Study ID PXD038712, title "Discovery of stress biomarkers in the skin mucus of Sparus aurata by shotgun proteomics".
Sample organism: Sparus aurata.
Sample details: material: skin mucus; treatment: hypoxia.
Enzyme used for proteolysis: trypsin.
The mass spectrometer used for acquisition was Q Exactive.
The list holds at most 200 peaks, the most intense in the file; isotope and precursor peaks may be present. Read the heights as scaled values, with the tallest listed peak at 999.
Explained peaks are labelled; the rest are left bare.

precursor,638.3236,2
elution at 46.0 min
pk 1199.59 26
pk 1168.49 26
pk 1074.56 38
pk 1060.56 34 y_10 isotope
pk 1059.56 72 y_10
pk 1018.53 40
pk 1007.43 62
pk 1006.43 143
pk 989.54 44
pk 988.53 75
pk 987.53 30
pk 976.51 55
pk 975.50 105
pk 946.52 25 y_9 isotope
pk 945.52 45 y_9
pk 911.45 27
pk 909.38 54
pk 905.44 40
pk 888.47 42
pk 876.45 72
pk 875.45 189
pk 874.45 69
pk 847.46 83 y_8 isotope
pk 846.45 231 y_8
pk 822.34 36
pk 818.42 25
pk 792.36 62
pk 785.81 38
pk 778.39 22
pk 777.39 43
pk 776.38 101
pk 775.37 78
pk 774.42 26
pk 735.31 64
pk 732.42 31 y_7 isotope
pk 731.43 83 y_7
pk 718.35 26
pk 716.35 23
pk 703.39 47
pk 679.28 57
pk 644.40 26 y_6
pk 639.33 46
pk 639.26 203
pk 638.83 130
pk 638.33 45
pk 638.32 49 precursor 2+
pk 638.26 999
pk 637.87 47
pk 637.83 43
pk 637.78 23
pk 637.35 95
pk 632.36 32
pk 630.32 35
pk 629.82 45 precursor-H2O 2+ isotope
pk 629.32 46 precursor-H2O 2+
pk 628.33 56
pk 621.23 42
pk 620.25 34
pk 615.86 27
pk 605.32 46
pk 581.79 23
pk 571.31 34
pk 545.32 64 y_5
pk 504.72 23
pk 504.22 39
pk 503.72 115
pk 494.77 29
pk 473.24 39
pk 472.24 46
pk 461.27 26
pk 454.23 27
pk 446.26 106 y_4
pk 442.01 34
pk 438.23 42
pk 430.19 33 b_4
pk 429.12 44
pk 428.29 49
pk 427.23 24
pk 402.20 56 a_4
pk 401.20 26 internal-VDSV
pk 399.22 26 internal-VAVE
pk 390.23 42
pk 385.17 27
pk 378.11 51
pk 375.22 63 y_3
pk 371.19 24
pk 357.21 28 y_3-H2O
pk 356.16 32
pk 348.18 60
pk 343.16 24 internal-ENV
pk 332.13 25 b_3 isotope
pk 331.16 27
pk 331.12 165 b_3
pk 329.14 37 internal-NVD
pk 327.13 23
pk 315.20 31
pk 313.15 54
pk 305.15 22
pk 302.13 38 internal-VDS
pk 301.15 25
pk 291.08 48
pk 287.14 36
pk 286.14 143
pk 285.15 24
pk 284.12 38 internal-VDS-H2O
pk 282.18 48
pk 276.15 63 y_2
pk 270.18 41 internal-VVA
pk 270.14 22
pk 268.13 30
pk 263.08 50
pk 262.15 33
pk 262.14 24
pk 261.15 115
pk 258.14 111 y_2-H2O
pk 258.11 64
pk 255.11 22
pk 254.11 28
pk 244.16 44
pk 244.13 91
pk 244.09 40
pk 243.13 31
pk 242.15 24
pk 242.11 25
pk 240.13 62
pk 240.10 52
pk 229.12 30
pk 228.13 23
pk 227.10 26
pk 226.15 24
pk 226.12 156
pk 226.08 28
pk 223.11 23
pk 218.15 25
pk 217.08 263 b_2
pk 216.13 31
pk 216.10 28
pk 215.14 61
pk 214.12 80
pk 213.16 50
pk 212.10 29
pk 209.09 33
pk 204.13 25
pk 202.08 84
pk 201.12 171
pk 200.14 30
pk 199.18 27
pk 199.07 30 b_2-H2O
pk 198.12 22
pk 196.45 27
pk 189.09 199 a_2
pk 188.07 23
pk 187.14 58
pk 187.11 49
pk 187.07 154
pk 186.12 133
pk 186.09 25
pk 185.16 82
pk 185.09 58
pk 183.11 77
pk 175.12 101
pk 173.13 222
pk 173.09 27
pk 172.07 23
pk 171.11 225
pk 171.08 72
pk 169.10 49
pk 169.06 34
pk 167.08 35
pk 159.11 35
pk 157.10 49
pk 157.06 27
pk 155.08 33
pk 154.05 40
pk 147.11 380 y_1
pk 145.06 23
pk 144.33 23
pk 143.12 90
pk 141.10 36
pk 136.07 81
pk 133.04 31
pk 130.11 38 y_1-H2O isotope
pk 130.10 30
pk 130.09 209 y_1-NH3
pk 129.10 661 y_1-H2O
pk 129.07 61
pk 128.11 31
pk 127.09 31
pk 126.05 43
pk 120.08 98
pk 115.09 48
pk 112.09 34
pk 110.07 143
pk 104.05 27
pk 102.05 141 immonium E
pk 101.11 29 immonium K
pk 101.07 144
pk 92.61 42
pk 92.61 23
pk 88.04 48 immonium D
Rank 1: SENVDSVVAVEK 99%
Chemical formula: C53H90N14O22
Intensity explained: 28%
Bonds covered: 10 of 11
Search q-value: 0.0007
Protein's organism: Sparus aurata
Termini: one end was not made by the enzyme